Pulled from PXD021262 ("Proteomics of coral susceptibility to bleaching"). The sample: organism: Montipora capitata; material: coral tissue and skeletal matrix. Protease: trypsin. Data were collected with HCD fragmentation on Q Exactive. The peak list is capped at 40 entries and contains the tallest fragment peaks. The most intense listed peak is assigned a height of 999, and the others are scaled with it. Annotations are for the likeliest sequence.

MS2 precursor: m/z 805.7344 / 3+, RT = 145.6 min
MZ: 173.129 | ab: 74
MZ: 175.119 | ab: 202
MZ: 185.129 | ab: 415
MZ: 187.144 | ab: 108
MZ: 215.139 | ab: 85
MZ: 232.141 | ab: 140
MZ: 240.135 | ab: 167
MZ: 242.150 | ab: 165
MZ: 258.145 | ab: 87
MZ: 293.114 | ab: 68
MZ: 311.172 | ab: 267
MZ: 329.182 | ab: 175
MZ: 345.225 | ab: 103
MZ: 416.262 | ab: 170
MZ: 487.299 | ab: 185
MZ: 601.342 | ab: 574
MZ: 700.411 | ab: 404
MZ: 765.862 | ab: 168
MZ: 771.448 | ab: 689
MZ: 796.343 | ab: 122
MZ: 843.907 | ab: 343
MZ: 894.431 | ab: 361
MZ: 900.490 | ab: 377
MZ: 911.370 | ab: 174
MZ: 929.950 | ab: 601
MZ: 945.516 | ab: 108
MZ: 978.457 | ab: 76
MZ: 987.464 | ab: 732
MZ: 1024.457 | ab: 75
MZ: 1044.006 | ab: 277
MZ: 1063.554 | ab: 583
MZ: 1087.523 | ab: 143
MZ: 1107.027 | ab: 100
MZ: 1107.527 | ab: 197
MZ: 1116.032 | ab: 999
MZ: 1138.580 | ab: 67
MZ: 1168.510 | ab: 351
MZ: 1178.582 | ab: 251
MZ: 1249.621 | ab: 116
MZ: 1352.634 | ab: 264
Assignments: no assignments
Best match: no reliable match
Measured neutral mass: 2414.181 Da